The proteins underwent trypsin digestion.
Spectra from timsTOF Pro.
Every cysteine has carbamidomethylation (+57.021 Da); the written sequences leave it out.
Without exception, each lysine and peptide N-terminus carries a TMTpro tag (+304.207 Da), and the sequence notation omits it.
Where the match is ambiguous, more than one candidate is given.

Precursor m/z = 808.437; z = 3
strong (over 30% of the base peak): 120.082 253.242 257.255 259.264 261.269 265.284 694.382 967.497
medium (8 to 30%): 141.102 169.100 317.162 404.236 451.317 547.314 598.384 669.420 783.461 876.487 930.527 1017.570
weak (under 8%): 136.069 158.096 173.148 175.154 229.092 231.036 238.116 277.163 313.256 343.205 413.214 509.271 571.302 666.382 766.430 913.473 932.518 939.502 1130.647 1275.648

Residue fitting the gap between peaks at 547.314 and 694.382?
Gap 147.068: phenylalanine (F), residue mass 147.068.

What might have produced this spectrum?
  AGNFLCPASALSFNAFK - 99%

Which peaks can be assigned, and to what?
120.082: Imm-F, 451.317: y1, 547.314: b3, 598.384: y2, 666.382: a4, 669.420: y3, 694.382: b4, 766.430: y4-17, 783.461: y4, 930.527: y5, 939.502: a6, 967.497: b6, 1017.570: y6, 1130.647: y7, 1275.648: b10-18

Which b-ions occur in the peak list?
b3, b4 and b6.